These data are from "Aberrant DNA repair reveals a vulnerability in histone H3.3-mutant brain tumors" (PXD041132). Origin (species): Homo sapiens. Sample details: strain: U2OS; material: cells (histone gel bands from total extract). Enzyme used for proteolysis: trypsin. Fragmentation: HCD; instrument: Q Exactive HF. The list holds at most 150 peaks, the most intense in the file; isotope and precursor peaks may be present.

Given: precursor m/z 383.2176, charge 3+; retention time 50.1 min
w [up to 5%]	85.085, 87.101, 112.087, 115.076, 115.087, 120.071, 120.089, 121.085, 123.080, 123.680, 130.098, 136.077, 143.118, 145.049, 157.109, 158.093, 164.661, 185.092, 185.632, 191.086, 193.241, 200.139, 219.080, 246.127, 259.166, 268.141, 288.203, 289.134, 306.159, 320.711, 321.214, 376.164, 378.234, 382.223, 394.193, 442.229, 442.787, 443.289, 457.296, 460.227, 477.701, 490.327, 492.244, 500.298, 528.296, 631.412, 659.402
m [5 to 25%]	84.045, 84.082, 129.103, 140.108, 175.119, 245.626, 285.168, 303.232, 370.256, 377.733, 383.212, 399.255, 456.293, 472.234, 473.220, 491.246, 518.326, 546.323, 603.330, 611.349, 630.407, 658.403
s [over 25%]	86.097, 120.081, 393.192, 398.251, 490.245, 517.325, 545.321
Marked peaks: L/I immonium (86.097); y4 (490.245); b4 (545.321); F immonium (120.081); b3 (398.251); a4 (517.325); y3 (393.192); y4²⁺ (245.626); y1 (175.119); b4 M+1 (546.323); y4 M+1 (491.246); a5 (630.407); b2 (285.168); a3 (370.256); b5 (658.403); y4-NH3 (473.220); y4-H2O (472.234); a4 M+1 (518.326); Q-NH3 immonium (84.045); y5 (603.330); b3 M+1 (399.255); y4²⁺ M+1 (246.127); y1-NH3 (158.093); y1-H2O (157.109); y3 M+1 (394.193); y4 M+2 (492.244); int PS (185.092); L/I immonium M+1 (87.101); a5 M+1 (631.412); y2 (306.159); R-NH3 immonium (112.087); b5 M+1 (659.402); y2-NH3 (289.134); int SM (219.080); y3-NH3 (376.164); b4-NH3 (528.296); F immonium M+1 (121.085); int SM-CO (191.086); b2-NH3 (268.141)
Peptide: RQLFLPSMR - 99%
Monoisotopic mass: 1146.6332 Da
Intensity explained: 82%
Protein: Guanine nucleotide exchange factor MSS4 (RABIF, P47224)
Protein positions: 41-49
Neutral mass: 1146.631 Da
Order not fixed by the main ion series: R1-Q2